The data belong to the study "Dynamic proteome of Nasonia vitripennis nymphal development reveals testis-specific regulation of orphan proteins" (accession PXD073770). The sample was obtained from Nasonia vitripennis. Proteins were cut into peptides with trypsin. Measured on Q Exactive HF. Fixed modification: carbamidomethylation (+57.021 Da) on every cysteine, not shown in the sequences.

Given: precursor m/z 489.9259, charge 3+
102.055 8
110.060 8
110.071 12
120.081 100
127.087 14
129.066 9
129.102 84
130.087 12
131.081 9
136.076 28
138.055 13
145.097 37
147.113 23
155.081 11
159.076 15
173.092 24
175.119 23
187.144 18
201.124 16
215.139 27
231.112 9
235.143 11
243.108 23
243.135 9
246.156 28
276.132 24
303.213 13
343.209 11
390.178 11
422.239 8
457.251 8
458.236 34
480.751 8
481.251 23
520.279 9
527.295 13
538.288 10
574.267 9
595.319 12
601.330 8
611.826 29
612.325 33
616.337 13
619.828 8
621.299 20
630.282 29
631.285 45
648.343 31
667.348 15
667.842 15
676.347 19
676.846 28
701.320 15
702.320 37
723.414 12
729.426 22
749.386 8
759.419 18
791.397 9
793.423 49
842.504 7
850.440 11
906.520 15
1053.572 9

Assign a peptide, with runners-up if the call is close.
ATGGQFIGSQVM[Oxidation]KK (0.99)

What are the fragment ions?
120.08 -> immonium F | 129.10 -> y1-H2O | 793.42 -> y7 | 145.10 -> a2 | 648.34 -> y12(2+) | 173.09 -> b2 | 147.11 -> y1 | 243.11 -> int. GGQ | 729.43 -> y7-CH4SO | 906.52 -> y8 | 527.30 -> y9(2+) | 130.09 -> y1-NH3 | 390.18 -> int. GGQF | 155.08 -> b2-H2O | 1053.57 -> y9 | 422.24 -> y3 | 619.83 -> y11(2+) | 842.50 -> y8-CH4SO

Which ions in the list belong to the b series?
b2.

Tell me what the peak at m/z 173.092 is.
m/z 173.092 is due to b2, that is, the first 2 residues (AT), charge 1+.